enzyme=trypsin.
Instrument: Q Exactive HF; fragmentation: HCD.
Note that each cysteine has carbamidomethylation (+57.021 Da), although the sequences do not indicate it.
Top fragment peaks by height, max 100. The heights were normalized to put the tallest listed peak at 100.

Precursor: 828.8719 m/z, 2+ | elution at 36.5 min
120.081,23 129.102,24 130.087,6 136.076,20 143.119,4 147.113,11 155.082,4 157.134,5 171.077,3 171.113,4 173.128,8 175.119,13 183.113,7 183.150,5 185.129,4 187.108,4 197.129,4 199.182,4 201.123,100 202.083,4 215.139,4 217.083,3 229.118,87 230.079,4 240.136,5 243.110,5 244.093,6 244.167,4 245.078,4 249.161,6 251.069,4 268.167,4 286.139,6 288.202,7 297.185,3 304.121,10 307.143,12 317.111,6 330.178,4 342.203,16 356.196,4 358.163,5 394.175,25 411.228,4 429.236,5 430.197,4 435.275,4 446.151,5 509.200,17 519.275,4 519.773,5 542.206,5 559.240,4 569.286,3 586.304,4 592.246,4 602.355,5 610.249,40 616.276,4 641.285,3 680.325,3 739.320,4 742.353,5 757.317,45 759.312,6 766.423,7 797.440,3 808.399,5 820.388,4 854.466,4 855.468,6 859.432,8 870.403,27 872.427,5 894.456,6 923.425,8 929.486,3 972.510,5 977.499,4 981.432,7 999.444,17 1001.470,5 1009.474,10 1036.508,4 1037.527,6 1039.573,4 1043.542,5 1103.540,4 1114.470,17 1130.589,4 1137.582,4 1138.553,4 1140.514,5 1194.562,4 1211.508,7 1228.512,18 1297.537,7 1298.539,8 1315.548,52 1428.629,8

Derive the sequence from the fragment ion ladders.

Since the precursor at m/z 828.8719 has charge 2+, its neutral mass is 1655.729 Da.

Stepping through the y ions from the C-terminus, beginning from water plus a proton (19.018):
y1 147.113: +128.095 = K
y2 307.143: +160.030 = C(+57.02)
y3 394.175: +87.032 = S
y4 509.200: +115.025 = D
y5 610.249: +101.049 = T
y6 757.317: +147.068 = F
y7 870.403: +113.086 = L/I
y8 999.444: +129.041 = E
y9 1114.470: +115.026 = D
y10 1228.512: +114.042 = N
y11 1315.548: +87.036 = S
y12 1428.629: +113.081 = L/I
Intact peptide (MH+) less the final y ion: 228.11 = possibly D + L/I, or E + V, or M + P (order not shown)

b ladder (N-terminus first), start = proton (1.007):
b2 229.118: +228.111 = possibly D + L/I, or E + V, or M + P (order not shown)
b3 342.203: +113.085 = L/I
b4 429.236: +87.033 = S

That gives [228.111]LSNDELFTDSCK; these steps do not settle the rest. Each L may be isoleucine.

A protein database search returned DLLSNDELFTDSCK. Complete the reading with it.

- DL: calculated 228.111, observed 228.111
The peptide's calculated mass is 1655.735 Da.

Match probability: 0.99
What each peak is: 120.081 [F immonium], 129.102 [y1-H2O], 130.087 [y1-NH3], 147.113 [y1], 201.123 [a2], 202.083 [int. SN], 217.083 [int. TD], 229.118 [b2], 230.079 [int. ND], 245.078 [int. DE], 307.143 [y2], 317.111 [int. SND], 342.203 [b3], 358.163 [int. DEL], 394.175 [y3], 411.228 [b4-H2O], 429.236 [b4], 446.151 [int. SNDE], 509.200 [y4], 610.249 [y5], 757.317 [y6], 870.403 [y7], 981.432 [y8-H2O], 999.444 [y8], 1114.470 [y9], 1228.512 [y10], 1297.537 [y11-H2O], 1298.539 [y11-H2O iso1], 1315.548 [y11], 1428.629 [y12]